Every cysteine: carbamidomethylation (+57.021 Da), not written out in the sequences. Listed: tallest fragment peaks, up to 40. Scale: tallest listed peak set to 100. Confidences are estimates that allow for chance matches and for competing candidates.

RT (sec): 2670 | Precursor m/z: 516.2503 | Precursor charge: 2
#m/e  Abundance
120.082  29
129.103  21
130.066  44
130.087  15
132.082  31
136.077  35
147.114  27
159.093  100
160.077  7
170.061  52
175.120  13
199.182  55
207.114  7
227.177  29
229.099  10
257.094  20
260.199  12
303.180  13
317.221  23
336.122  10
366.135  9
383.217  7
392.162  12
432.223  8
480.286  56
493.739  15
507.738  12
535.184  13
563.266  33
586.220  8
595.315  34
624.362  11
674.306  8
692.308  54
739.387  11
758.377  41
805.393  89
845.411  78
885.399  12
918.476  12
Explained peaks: 129.103 y1-H2O | 130.087 y1-NH3 | 136.077 Y immonium | 147.114 y1 | 159.093 W immonium | 260.199 y2 | 317.221 y3 | 336.122 int. DYG | 366.135 int. SYD | 480.286 y4 | 507.738 precursor-NH3++ | 595.315 y5 | 758.377 y6 | 845.411 y7
Rank 1: WSYDYGIK (prob. 0.99)
Mods: none | Molecular formula: C50H66N10O14 | Theoretical neutral mass: 1030.4760 Da | Matched intensity: 44% | Taxon: Homo sapiens | Observed mass: 1030.486 Da

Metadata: The specimen is from Homo sapiens. Fragmentation: HCD.